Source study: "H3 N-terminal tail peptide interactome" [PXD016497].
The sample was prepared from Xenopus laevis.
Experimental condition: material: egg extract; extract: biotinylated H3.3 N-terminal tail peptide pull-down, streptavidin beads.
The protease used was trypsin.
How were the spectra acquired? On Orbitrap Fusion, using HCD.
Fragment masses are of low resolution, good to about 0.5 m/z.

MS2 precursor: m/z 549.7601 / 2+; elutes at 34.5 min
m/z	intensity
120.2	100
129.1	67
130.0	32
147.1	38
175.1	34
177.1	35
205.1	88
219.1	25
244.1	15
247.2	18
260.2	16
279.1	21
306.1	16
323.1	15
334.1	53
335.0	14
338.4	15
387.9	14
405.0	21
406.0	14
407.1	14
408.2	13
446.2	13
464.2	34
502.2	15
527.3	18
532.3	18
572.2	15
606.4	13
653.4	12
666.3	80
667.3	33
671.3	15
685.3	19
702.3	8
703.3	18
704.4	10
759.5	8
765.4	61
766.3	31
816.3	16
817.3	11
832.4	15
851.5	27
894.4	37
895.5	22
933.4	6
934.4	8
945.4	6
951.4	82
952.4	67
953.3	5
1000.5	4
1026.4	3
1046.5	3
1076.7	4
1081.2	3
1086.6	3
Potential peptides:
1. FGEVSDCTIK (confidence 0.99)
Precursor mass error: -0.6 ppm
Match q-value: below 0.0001
Precursor neutral mass: 1097.506 Da
Residues the ladder does not order: S5-D6, C7-T8
Peak annotations:
120.2	100	none
129.1	67	y1-H2O
130.0	32	none
147.1	38	y1
175.1	34	none
177.1	35	a2
205.1	88	b2
219.1	25	none
244.1	15	none
247.2	18	none
260.2	16	y2
279.1	21	none
306.1	16	a3
323.1	15	none
334.1	53	b3
335.0	14	none
338.4	15	none
387.9	14	none
405.0	21	none
406.0	14	none
407.1	14	none
408.2	13	none
446.2	13	y4-H2O
464.2	34	y4
502.2	15	b5-H2O
527.3	18	none
532.3	18	none
572.2	15	none
606.4	13	none
653.4	12	none
666.3	80	y6
667.3	33	y6 iso1
671.3	15	none
685.3	19	none
702.3	8	none
703.3	18	none
704.4	10	none
759.5	8	none
765.4	61	y7
766.3	31	y7 iso1
816.3	16	none
817.3	11	none
832.4	15	none
851.5	27	none
894.4	37	y8
895.5	22	y8 iso1
933.4	6	y9-H2O
934.4	8	b9-H2O or y9-NH3
945.4	6	none
951.4	82	y9
952.4	67	none
953.3	5	none
1000.5	4	none
1026.4	3	none
1046.5	3	none
1076.7	4	none
1081.2	3	none
1086.6	3	none